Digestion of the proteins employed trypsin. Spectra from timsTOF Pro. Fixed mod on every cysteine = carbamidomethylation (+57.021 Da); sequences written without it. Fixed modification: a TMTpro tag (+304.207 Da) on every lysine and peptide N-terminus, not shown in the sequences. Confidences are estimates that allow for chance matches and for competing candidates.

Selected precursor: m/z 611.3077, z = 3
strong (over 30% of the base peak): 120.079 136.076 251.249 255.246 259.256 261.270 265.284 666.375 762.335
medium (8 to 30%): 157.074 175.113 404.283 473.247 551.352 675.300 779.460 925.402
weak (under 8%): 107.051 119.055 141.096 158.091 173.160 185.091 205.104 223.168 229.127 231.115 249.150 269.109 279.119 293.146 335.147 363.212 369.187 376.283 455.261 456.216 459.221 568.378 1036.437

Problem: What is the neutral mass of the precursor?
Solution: Multiplying (m/z − 1.00728) by 3 gives a neutral mass of 1830.901 Da.

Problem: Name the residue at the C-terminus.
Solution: Residue: arginine (R).

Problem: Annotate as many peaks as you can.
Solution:
* 473.25 = y4+
* 675.30 = y6+
* 762.34 = y7+
* 925.40 = y8+
* 404.28 = b1+
* 551.35 = b2+
* 666.38 = b3+
* 779.46 = b4+
* 158.09 = y1-NH3+
* 369.19 = y3-NH3+
* 456.22 = y4-NH3+
* 1036.44 = y9-NH3+
* 376.28 = a1+
* 185.09 = internal-SP
* 120.08 = imm. F
* 136.08 = imm. Y

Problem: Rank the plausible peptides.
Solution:
* VFDLQYSSDSPNR (99%)

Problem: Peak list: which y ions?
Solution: y4, y6, y7 and y8.

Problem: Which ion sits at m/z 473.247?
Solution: You are looking at y4+ at m/z 473.247, which corresponds to the last 4 residues (SPNR), charge 1+.

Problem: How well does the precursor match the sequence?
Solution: m/z (calc) = 611.3097; error = -3.3 ppm.